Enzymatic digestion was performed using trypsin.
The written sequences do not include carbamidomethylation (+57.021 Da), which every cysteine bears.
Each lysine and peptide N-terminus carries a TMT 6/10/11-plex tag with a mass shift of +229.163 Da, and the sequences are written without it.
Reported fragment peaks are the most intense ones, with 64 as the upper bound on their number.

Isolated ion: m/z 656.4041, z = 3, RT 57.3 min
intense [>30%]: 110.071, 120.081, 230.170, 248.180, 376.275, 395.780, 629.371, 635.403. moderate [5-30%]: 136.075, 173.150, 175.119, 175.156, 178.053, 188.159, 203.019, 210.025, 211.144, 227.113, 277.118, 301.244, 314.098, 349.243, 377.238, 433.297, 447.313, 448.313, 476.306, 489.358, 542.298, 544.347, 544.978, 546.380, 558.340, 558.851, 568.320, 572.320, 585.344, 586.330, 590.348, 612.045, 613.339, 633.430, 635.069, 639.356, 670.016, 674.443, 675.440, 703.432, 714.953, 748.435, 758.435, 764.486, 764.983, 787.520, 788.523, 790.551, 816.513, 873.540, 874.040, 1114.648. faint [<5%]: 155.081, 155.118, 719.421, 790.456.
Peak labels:
* 376.275 = y1
* 790.551 = y3
* 395.780 = y3(2+)
* 377.238 = b1
* 476.306 = b2
* 590.348 = b3
* 703.432 = b4
* 816.513 = b5
* 349.243 = a1
* 448.313 = a2
* 675.440 = a4
* 788.523 = a5
* 635.069 = parent-CH4SO(3+)
* 120.081 = F immonium
* 230.170 = tag ion
Top hit: FVNILM[+15.9949]VDGKK (0.99)
Calculated mass: 1966.1894 Da
Error: +0.5 ppm
Intensity explained: 38%
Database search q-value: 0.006
Precursor neutral mass: 1966.190 Da
Stretches of unproven order: M6-D8, G9-K10